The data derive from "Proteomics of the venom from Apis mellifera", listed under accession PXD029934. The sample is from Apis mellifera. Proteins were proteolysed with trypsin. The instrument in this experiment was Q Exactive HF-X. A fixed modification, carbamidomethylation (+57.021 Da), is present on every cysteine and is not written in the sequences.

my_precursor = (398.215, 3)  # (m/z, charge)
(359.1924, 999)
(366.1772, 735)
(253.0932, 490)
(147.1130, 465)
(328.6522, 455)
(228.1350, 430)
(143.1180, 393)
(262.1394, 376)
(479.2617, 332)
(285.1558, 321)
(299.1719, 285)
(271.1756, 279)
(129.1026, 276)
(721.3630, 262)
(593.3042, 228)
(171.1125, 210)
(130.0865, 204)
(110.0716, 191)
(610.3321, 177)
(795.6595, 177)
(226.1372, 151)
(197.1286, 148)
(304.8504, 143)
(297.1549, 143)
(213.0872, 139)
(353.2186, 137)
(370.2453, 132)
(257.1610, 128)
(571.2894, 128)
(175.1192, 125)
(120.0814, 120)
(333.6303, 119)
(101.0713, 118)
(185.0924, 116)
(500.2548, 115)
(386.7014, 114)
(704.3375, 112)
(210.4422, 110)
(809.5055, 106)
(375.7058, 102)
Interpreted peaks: 101.0713 imm. Q | 110.0716 imm. H | 129.1026 y1-H2O | 130.0865 y1-NH3 | 147.1130 y1 | 185.0924 int(PD-CO) | 213.0872 int(PD) | 228.1350 int(IN) | 253.0932 b2 | 262.1394 y2 | 297.1549 b5^2+ | 359.1924 y3 | 366.1772 b3 | 479.2617 b4 | 593.3042 b5 | 704.3375 b6-NH3 | 721.3630 b6
Call: DHLINQIPDK
Match confidence: 0.99
Modified residues: none; Calculated monoisotopic mass: 1191.6248 Da; Matched intensity: 57%; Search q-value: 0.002; Precursor neutral mass: 1191.623 Da; Order not shown by the fragments: D1-H2